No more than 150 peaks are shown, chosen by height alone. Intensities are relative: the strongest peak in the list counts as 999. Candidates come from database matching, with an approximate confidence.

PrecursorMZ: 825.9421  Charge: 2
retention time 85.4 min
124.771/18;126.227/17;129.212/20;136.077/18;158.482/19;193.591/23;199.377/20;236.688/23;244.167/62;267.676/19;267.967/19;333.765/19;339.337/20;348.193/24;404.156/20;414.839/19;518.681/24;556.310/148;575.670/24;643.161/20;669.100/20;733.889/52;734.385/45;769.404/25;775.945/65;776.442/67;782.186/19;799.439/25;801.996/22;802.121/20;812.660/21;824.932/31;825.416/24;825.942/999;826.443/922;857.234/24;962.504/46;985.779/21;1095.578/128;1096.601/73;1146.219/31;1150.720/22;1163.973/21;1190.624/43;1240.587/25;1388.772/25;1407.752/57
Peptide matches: {"IAYLK[Succinyl]YKDPQSPK": 0.99}
Modified residues: succinylation on K5 | Error: +1.9 ppm | Explained intensity: 75% | Species: Saccharomyces cerevisiae | Precursor neutral mass: 1649.870 Da
Fragment matches: 244.167 [y2], 556.310 [y5], 799.439 [y7], 962.504 [y8], 1190.624 [y9], 733.889 [y11^2+], 769.404 [y12^2+], 348.193 [b3], 1095.578 [b8], 1407.752 [b11], 825.942 [precursor^2+], 136.077 [imm. Y], 734.385 [y11^2+ M+1], 826.443 [precursor^2+ M+1]

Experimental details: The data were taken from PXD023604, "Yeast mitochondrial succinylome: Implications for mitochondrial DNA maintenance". Derived from Saccharomyces cerevisiae. The sample: material: mitochondria (mitoplasts); genotype: wild type; extract: anti-succinyllysine enrichment. Digested with trypsin. Tandem mass spectra were obtained on LTQ Orbitrap Elite by means of HCD fragmentation.